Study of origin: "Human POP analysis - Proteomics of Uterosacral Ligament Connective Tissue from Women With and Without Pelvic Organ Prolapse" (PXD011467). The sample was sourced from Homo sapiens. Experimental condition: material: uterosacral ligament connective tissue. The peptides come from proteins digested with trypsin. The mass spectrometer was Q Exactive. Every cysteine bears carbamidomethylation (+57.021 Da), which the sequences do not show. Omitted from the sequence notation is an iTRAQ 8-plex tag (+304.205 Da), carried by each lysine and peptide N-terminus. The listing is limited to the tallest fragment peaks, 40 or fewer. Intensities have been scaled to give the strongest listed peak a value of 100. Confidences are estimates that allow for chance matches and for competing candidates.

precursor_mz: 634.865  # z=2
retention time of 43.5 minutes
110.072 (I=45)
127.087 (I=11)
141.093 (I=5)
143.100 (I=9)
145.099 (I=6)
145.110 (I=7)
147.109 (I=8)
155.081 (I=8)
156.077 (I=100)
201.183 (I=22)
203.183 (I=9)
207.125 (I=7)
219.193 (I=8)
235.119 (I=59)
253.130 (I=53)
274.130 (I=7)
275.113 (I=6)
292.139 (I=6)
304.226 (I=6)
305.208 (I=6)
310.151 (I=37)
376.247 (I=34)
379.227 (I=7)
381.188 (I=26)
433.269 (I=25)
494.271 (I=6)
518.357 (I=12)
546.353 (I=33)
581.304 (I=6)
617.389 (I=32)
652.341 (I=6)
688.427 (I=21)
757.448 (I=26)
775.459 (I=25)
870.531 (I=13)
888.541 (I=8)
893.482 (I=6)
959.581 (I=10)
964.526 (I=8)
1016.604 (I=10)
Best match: AGLAASLAGPH (99%)
PTMs: only the fixed ones
Protein match: Extracellular superoxide dismutase [Cu-Zn] (SOD3, P08294)
Residues: 161-171
Neutral mass: 1267.715 Da
Specificity: one end was not made by the enzyme
Order not fixed by the main ion series: none
Labelled peaks:
- imm. H, 110.07
- internal GP-CO, 127.09
- internal GP, 155.08
- y(1), 156.08
- y(2)-H2O, 235.12
- y(2), 253.13
- y(3)-H2O, 292.14
- y(3), 310.15
- b(1), 376.25
- y(4), 381.19
- b(2), 433.27
- y(5), 494.27
- a(3), 518.36
- b(3), 546.35
- y(6), 581.30
- b(4), 617.39
- y(7), 652.34
- b(5), 688.43
- b(6)-H2O, 757.45
- b(6), 775.46
- b(7)-H2O, 870.53
- b(7), 888.54
- y(10), 893.48
- b(8), 959.58
- b(9), 1016.60